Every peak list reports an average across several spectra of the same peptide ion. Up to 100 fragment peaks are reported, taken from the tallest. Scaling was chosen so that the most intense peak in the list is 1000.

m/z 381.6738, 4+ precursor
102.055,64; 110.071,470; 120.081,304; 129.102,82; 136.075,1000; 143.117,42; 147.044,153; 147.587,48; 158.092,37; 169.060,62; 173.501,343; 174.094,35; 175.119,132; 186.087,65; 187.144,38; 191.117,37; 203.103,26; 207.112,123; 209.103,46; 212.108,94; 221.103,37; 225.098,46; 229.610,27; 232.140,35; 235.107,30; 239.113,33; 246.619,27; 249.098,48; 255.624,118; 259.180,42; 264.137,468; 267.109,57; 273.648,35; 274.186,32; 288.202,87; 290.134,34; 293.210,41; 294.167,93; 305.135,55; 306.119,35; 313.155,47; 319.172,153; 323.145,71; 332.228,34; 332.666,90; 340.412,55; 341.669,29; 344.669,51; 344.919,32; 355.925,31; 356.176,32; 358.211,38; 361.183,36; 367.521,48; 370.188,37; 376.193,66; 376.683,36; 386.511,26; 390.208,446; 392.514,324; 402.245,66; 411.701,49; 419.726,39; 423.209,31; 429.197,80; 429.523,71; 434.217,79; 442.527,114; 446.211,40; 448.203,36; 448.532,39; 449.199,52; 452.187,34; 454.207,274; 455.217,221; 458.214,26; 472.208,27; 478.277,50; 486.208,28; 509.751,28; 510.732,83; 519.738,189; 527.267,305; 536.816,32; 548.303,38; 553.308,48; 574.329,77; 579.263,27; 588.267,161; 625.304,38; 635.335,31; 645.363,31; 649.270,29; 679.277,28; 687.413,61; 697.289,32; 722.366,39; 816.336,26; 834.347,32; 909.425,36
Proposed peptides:
1) YGQHESASHHASGR | secure
Bonds covered: 11 of 13
From protein: Hornerin (HRNR, Q86YZ3)
Organism: Homo sapiens
Order taken from the database: G2-Q3, A7-S8
Assignments:
immonium Y	136.075
immonium H	110.071
y5²⁺	264.137
y4	390.208
y11³⁺	392.514
y5	527.267
y13³⁺	454.207
y9²⁺	455.217
y10²⁺	519.738
y11²⁺	588.267
y3	319.172
y1	175.119
y5-NH3²⁺	255.624
y6²⁺	332.666
y10-H2O²⁺	510.732
internal GQH	323.145
internal GQ	186.087
immonium E	102.055
internal HE	267.109
y8²⁺	411.701
internal HE-H2O	249.098
internal HA	209.103
internal SH	225.098
y9-H2O²⁺	446.211
y1-NH3	158.092
y9	909.425
y2	232.140
internal GQHE	452.187
internal HE-CO	239.113
b4	486.208
y11-H2O²⁺	579.263
a4	458.214

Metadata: Material from Homo sapiens was analysed. The experiment used HCD for fragmentation.